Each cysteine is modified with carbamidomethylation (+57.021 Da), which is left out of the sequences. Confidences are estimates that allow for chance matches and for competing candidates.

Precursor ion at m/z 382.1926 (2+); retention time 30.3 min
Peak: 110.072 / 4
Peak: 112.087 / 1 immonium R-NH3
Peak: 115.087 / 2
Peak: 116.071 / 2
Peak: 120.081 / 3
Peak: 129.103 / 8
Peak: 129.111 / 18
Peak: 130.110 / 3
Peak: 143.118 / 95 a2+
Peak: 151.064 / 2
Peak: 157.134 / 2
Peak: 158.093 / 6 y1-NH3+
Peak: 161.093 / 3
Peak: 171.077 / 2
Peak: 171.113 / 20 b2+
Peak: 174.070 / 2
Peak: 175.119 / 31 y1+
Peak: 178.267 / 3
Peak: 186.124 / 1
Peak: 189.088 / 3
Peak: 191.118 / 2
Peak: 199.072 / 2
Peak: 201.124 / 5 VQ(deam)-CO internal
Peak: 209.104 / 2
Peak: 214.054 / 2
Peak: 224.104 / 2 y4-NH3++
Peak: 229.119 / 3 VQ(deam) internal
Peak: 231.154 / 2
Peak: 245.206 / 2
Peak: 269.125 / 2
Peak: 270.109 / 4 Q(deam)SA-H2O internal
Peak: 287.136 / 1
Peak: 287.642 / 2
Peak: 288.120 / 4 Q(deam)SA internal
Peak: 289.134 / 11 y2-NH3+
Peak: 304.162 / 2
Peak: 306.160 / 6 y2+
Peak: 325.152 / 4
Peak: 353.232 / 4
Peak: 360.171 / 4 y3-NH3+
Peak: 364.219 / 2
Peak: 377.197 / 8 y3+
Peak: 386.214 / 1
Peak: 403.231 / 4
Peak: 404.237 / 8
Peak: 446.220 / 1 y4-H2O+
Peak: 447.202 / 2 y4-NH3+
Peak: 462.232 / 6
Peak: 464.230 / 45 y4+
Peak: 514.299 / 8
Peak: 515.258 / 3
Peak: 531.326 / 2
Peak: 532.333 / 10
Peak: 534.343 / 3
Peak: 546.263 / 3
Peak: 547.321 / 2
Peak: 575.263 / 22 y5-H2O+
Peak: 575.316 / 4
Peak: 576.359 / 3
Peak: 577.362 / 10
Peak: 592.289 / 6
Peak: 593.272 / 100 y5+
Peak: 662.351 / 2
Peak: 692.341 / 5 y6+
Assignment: AVQ(deam)SAMR (0.99)
Modifications: deamidation on Q3 | Mass error: +1.6 ppm | Share of listed intensity explained: 70% | Organism: Rhizobium etli | Measured neutral mass: 762.371 Da

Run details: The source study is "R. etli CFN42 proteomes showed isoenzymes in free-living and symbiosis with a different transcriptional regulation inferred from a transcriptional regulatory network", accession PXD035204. The specimen is from Rhizobium etli CFN 42. Conditions of this sample: strain: CFN42; material: free-living cells; setting: free-living culture; time: 6 h growth; medium: minimal medium with ammonium chloride and succinate. Protein digestion was performed with trypsin. Spectra were recorded on LTQ using HCD fragmentation.